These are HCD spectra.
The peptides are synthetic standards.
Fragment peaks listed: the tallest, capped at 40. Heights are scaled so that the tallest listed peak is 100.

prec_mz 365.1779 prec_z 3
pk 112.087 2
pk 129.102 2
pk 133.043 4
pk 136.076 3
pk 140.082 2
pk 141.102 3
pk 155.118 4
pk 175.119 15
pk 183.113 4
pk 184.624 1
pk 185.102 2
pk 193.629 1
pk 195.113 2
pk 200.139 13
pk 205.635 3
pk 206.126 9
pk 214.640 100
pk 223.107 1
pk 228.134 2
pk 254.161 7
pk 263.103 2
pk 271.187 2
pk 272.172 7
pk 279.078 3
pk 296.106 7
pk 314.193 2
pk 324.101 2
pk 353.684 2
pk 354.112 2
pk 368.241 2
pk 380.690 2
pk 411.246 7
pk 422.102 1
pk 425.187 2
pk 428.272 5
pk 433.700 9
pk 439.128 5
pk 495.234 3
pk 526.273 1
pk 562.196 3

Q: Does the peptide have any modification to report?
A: Yes. The peptide carries the following: carbamidomethylation on C3.

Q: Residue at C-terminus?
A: Arginine (R)

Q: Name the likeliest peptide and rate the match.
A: NIC[Carbamidomethyl]YDPRR (95%)

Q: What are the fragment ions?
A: 175.119 is y1; 428.272 is y3; 214.640 is y3++; 353.684 is y5++; 433.700 is y6++; 228.134 is b2; 314.193 is y2-NH3; 411.246 is y3-NH3; 206.126 is y3-NH3++; 526.273 is y4-NH3; 425.187 is y6-NH3++; 200.139 is a2; 254.161 is internal PR; 296.106 is internal C[Carbamidomethyl]Y-CO; 324.101 is internal C[Carbamidomethyl]Y; 439.128 is internal C[Carbamidomethyl]YD; 112.087 is imm(R-NH3); 133.043 is imm(C(cam)); 136.076 is imm(Y)

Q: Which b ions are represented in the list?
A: b2.

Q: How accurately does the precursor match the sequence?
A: We calculate m/z 365.1784, so the error is -1.5 ppm.

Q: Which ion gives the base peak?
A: m/z 214.640 is assigned as y3++, that is, the last 3 residues (PRR), charge 2+.

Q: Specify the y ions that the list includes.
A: y1, y3, y5 and y6.